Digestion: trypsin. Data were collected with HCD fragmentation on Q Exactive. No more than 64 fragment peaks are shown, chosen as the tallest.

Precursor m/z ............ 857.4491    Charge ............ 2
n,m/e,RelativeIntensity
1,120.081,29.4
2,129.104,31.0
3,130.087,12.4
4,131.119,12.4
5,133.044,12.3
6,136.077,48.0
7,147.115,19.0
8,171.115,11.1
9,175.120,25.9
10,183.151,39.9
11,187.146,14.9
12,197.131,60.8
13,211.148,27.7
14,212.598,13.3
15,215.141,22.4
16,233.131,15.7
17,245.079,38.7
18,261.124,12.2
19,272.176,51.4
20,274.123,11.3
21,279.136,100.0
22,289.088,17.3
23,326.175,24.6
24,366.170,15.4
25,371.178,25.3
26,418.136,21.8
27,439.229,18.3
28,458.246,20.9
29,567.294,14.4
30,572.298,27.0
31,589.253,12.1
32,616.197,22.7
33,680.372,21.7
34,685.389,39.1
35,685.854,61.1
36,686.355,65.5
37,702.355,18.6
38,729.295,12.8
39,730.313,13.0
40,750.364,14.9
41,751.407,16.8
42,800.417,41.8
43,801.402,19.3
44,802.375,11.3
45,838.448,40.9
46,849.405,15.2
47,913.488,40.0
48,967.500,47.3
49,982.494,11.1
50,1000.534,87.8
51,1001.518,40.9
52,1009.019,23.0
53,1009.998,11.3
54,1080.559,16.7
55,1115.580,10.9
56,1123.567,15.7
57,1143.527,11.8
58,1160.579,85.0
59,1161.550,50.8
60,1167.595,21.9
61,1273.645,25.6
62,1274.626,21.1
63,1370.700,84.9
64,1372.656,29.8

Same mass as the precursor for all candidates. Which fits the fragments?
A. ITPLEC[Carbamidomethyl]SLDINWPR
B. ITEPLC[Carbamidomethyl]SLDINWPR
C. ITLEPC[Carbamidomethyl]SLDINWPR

Final answer: B, ITEPLC[Carbamidomethyl]SLDINWPR. Matches (b and y ions) = 10 for A, 13 for B and 10 for C.

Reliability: confident
What each peak is: 133.044 -> imm. C(cam), 175.120 -> y1, 187.146 -> a2, 197.131 -> b2-H2O, 215.141 -> b2, 272.176 -> y2, 326.175 -> b3-H2O, 371.178 -> int. PLC[Carbamidomethyl], 458.246 -> y3, 572.298 -> y4, 685.389 -> y5, 685.854 -> y11²⁺, 686.355 -> y11²⁺ isotope, 750.364 -> y12²⁺, 800.417 -> y6, 801.402 -> b7, 913.488 -> y7, 982.494 -> y8-H2O, 1000.534 -> y8, 1143.527 -> y9-NH3, 1160.579 -> y9, 1273.645 -> y10, 1370.700 -> y11